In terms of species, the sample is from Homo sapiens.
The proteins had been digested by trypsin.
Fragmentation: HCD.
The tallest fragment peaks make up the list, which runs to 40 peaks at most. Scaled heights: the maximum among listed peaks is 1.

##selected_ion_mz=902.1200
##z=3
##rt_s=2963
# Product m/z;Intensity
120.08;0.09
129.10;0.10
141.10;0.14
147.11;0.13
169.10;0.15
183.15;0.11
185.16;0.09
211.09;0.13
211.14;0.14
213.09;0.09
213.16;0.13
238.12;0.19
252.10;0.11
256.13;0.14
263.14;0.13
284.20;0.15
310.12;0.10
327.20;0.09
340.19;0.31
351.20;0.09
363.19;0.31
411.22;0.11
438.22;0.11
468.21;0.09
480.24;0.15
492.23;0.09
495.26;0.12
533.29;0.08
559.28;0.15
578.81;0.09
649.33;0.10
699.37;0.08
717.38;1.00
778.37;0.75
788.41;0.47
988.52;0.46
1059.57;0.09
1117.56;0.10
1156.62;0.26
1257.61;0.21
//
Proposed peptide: APDPSPGGVPLEASLC(+57.02)PASLAPSGISEK
How sure: high, 90%
Modified residues: carbamidomethylation on C16
Chemical formula: C117H190N30O41S
Bond coverage: 11 of 27
Species: Homo sapiens
Order not fixed by the main ion series: A1-P2, D3-S5, P6-V9, P10-E12, A13-C16, A18-L20, P22-S23, G24-I25, S26-E27
Ion assignments: 129.10 -> y1-H2O; 141.10 -> a2; 147.11 -> y1; 169.10 -> b2; 183.15 -> int. PL-CO; 211.14 -> int. PL; 213.09 -> int. PD; 256.13 -> a3; 340.19 -> int. PLE; 363.19 -> y3; 411.22 -> int. PLEA; 468.21 -> b5; 495.26 -> int. PSPGGV; 533.29 -> y5; 578.81 -> y12++; 699.37 -> y7-H2O; 717.38 -> y7; 778.37 -> b9; 788.41 -> y8; 1059.57 -> y11; 1117.56 -> b12; 1156.62 -> y12; 1257.61 -> b14-H2O